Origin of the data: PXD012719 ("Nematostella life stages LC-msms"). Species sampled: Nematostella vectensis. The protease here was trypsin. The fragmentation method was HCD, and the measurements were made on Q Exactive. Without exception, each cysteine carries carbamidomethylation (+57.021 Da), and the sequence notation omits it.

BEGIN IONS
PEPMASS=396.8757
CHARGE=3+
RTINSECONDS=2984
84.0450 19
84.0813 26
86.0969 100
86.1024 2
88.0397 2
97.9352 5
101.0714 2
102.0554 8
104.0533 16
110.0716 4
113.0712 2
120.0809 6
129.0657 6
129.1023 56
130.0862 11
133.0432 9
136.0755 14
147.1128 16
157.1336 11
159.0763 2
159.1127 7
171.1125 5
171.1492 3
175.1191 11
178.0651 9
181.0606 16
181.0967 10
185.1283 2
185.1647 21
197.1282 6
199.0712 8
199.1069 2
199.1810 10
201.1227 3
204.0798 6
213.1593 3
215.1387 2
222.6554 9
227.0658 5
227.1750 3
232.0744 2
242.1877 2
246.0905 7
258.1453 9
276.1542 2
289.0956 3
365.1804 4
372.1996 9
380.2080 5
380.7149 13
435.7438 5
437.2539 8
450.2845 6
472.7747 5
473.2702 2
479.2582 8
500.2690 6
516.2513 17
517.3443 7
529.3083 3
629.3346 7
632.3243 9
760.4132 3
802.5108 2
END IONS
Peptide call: EDALKDQIEK
Estimated probability: 99%
Competing matches: none found
Mods: none
Molecular formula: C50H85N13O20
Calculated mass: 1187.6034 Da
Error: +1.6 ppm
Explained intensity: 51%
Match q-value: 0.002
From protein: Histidine kinase/HSP90-like ATPase domain-containing protein (NEMVEDRAFT_v1g181671, A7RT97)
Position in protein: 641-650
Residues whose order the peaks leave open: E1-D2, D6-I8
What each peak is:
84.05,Imm-E-H2O
84.08,Imm-K-NH3
86.10,Imm-L/I
88.04,Imm-D
101.07,Imm-Q
102.06,a1
129.10,y1-H2O
130.09,y1-NH3
147.11,y1
227.07,b2-H2O
258.15,y2-H2O
276.15,y2
372.20,y6-NH3^2
380.71,y6^2
437.25,y7^2
472.77,y8^2
500.27,y4-NH3
632.32,y5
760.41,y6